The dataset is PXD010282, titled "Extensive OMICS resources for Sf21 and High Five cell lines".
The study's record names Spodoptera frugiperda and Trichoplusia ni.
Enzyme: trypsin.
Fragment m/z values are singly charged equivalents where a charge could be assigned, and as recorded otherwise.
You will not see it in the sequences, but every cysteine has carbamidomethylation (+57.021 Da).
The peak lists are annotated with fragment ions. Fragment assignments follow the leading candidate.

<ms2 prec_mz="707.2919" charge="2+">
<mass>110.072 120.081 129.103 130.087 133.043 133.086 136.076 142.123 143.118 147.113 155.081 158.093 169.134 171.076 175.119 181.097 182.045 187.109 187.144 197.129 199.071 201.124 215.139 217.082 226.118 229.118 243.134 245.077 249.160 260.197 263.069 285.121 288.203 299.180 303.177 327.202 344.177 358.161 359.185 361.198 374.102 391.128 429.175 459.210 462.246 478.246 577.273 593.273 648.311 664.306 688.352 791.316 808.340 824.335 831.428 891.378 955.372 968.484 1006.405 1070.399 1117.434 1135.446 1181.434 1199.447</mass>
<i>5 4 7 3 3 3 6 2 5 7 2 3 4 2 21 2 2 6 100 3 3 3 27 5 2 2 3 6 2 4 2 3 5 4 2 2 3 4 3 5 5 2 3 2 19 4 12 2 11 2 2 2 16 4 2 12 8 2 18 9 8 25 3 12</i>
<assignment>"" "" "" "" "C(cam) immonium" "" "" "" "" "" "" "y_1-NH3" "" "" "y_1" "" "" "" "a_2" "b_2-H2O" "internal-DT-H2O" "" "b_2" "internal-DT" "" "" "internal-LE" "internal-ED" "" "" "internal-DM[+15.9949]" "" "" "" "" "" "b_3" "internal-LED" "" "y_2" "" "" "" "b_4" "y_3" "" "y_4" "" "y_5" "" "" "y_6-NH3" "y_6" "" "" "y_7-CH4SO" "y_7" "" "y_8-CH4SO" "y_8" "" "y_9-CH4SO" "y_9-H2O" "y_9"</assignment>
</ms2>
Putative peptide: TLEDM[+15.9949]CADTWR (99%)
PTMs: oxidation on M5
Chemical formula: C57H88N16O22S2
Theoretical neutral mass: 1412.5701 Da
Explained intensity: 73%
Bonds covered: 9 of 10
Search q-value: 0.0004
Precursor neutral mass: 1412.569 Da